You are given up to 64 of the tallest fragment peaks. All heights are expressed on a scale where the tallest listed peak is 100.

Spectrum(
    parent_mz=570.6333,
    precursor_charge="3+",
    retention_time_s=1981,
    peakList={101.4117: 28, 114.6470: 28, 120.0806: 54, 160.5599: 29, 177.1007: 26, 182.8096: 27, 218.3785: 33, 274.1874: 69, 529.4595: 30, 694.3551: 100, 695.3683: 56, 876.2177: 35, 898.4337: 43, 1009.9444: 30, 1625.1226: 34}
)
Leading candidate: EGDKVALVGFGTFDVR
Assignment confidence: 60%
Alternative assignments: anything else [40%]
Observed mass: 1708.878 Da
Marked peaks: 120.0806 = F immonium; 274.1874 = y2; 694.3551 = y6; 695.3683 = b7-H2O; 898.4337 = y8

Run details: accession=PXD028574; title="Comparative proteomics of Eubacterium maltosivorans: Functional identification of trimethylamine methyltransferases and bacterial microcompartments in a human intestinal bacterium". Sample source (organism): Eubacterium maltosivorans. Proteins were proteolysed with trypsin. Tandem mass spectra were obtained on Orbitrap Exploris 480 by means of HCD fragmentation.